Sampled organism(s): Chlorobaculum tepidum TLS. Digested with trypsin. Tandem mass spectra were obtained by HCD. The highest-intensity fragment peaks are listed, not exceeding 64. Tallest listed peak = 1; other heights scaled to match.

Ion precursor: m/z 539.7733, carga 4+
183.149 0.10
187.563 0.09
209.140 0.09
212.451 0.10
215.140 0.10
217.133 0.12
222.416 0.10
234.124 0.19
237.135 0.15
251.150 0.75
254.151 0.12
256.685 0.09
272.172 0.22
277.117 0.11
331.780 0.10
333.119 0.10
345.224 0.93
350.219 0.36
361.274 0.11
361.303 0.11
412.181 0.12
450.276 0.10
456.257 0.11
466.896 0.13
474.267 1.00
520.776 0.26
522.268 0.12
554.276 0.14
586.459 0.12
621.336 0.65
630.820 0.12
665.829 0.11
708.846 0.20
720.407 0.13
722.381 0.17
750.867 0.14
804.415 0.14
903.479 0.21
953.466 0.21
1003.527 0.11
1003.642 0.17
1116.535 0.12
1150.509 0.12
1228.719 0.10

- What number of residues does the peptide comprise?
  The peptide has 19 residues.

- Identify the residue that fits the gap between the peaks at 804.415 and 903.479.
  Here the gap is 99.064, a match for valine (V) with its residue mass of 99.068.

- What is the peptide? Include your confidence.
  IHVMSHVVHYGSSTFEGIR
Estimated probability: 0.99
Close rivals: nothing close

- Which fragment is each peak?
  internal-HV-CO 209.140; internal-HV 237.135; b_2 251.150; internal-FE 277.117; y_3 345.224; b_3 350.219; y_4-H2O 456.257; y_4 474.267; b_9++ 520.776; y_5 621.336; b_11++ 630.820; b_13-H2O++ 708.846; y_6 722.381; b_7 804.415; b_8 903.479; y_9 953.466; y_10 1116.535

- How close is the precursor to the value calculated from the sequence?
  The calculated m/z is 539.7731, so the error is +0.4 ppm.

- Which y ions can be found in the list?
  y3, y4, y5, y6, y9 and y10.

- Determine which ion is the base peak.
  m/z 474.267: y_4, the last 4 residues (EGIR), charge 1+.

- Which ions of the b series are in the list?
  b2, b3, b7, b8, b9 and b11.